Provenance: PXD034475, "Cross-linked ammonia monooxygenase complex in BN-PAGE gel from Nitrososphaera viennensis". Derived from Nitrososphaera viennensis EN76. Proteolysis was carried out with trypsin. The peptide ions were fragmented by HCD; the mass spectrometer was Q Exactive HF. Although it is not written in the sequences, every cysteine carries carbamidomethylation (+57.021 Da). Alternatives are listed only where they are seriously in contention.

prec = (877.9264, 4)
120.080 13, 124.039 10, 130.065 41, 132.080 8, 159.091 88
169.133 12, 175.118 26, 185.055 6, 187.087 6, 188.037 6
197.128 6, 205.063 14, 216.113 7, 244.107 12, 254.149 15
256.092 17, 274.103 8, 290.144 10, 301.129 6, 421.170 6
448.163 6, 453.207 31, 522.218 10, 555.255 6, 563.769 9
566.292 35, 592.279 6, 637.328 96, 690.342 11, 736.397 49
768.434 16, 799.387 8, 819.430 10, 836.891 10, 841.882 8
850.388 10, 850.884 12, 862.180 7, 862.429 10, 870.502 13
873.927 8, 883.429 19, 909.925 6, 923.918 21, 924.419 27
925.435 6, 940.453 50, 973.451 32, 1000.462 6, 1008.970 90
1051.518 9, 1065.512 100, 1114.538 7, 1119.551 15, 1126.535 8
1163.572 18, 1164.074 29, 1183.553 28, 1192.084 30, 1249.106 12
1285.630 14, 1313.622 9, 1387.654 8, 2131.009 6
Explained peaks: 120.080 -> imm(F), 159.091 -> imm(W), 169.133 -> internal PV-CO, 175.118 -> y1, 185.055 -> b2-H2O, 197.128 -> internal PV, 205.063 -> internal GM[Oxidation], 216.113 -> internal GW-CO, 244.107 -> internal GW, 254.149 -> internal PVG, 256.092 -> b3-H2O, 274.103 -> b3, 290.144 -> y2, 301.129 -> internal GWG, 421.170 -> b4, 448.163 -> internal GWGM[Oxidation], 453.207 -> y3, 522.218 -> b5, 555.255 -> y9-NH3 2+, 563.769 -> y9 2+, 566.292 -> y4, 592.279 -> y10 2+, 637.328 -> y5, 690.342 -> y12 2+, 736.397 -> y6, 819.430 -> y7-CH4SO, 850.388 -> b14 2+, 850.884 -> b14 2+ 13C, 883.429 -> y7, 923.918 -> b15 2+, 924.419 -> b15 2+ 13C, 940.453 -> y8, 973.451 -> b16 2+, 1008.970 -> b17 2+, 1065.512 -> b18 2+, 1119.551 -> y10-CH4SO, 1126.535 -> y9, 1163.572 -> b20 2+, 1164.074 -> b20 2+ 13C, 1183.553 -> y10, 1192.084 -> b21 2+, 1313.622 -> b23 2+
Call: DSAFTPAHWWLYSHFVALPVGWGM[Oxidation]VAIYDR [confident]
Precursor mass error: -2.8 ppm
Backbone bonds with an ion: 18 of 29
Order not fixed by the main ion series: D1-A3, P6-H14, P19-V20